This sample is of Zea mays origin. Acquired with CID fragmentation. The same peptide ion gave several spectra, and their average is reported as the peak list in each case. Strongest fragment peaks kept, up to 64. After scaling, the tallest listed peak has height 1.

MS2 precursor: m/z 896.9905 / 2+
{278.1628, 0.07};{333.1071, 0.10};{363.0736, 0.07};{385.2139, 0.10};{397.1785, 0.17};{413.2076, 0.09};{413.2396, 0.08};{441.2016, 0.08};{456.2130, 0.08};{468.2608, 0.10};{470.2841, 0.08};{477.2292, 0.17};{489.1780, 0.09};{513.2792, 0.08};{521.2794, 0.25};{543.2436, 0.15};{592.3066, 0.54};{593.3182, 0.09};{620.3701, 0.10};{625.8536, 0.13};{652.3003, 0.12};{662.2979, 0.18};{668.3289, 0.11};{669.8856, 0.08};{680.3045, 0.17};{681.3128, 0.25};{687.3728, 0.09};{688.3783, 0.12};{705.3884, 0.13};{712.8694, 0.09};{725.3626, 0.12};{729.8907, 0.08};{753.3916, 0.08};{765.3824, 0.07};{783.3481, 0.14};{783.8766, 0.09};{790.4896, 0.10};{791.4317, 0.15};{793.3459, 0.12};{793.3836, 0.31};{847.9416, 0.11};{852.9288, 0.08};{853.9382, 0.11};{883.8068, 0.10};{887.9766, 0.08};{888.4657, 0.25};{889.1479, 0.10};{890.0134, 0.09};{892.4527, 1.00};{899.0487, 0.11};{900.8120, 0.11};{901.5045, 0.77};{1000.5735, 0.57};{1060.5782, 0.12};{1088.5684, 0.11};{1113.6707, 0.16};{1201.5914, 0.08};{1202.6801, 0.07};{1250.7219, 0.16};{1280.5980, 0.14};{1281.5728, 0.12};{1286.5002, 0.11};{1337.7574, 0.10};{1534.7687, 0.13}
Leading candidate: VNNQSHLVPVLATC(cam)IK
Conf.: 99%
Share of listed intensity explained: 56%
Residues whose order the peaks leave open: V1-Q4, P9-V10, C14-K16
Fragment ions: b8 892.4527, y8 901.5045, y9 1000.5735, y5 592.3066, b7 793.3836, y4 521.2794, prec-NH3(2+) 888.4657, b6-H2O 662.2979, b6 680.3045, y11 1250.7219, y10 1113.6707, b5 543.2436, y11(2+) 625.8536, y6 705.3884, a6 652.3003, a10 1060.5782, b10 1088.5684, y12 1337.7574, y5 13C 593.3182, b13(2+) 687.3728, prec-H2O(2+) 887.9766, b4 456.2130, a7 765.3824